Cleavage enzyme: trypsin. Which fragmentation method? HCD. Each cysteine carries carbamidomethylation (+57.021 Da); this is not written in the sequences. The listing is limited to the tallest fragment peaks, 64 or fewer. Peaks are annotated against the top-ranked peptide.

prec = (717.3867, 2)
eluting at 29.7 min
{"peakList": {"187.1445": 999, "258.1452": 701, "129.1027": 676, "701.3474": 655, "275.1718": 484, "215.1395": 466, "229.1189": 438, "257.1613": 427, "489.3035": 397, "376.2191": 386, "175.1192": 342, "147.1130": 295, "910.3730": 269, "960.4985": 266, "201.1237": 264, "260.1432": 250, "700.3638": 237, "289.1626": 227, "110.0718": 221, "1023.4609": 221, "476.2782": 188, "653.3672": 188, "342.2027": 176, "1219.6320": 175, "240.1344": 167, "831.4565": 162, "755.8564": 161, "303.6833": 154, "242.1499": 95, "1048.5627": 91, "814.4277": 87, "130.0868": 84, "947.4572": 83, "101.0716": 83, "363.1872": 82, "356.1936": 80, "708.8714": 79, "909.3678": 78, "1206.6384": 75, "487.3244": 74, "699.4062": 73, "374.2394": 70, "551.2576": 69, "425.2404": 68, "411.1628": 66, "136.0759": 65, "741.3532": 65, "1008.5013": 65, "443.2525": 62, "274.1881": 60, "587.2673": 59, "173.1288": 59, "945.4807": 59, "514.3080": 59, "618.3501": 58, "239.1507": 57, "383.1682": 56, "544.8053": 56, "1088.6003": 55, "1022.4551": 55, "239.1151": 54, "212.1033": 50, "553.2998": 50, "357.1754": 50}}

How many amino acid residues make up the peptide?
It contains 12 residues.

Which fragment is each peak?
ion	m/z
y1 +K	147.1130
y2 +Q	275.1718
y3 +V	374.2394
y4 +L	487.3244
y7 +NTE	831.4565
y8 +E	960.4985
y9 +K	1088.6003
y9^2	544.8053
y10 +M	1219.6320
b2 +TI	215.1395
b8	947.4572
y1-H2O	129.1027
y1-NH3	130.0868
y2-H2O	257.1613
y2-NH3	258.1452
y6-H2O	699.4062
y7-NH3	814.4277
a2	187.1445
prec-NH3^2	708.8714
internal ELV	342.2027
internal TELV	443.2525
Imm-Q	101.0716

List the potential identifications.
#1 TIMKENTELVQK | near certain, 99%